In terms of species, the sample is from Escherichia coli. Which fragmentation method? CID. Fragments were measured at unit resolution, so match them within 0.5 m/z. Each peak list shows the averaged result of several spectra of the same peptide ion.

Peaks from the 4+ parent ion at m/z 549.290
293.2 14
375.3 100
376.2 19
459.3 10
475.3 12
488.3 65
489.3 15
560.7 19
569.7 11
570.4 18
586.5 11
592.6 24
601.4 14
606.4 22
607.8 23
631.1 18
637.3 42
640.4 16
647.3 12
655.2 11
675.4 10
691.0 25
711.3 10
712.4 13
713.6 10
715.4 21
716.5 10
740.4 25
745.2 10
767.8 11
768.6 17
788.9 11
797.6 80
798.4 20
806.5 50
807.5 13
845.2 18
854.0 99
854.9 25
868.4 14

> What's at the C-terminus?
The residue is arginine (R).

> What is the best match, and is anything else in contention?
DGIFVEDKESPYVNLIVTR
Reliability: 0.99
Could also be: none found

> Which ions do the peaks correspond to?
375.3 y3+ | 488.3 y4+ | 601.4 y5+ | 715.4 y6+ | 767.8 y13++ | 637.3 y16+++ | 560.7 b10++ | 691.0 b12++ | 740.4 b13++ | 797.6 b14++ | 854.0 b15++ | 376.2 y3+ isotope | 489.3 y4+ isotope | 716.5 y6+ isotope

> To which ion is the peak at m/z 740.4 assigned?
m/z 740.4 corresponds to b13++, i.e. the first 13 residues (DGIFVEDKESPYV), charge 2+.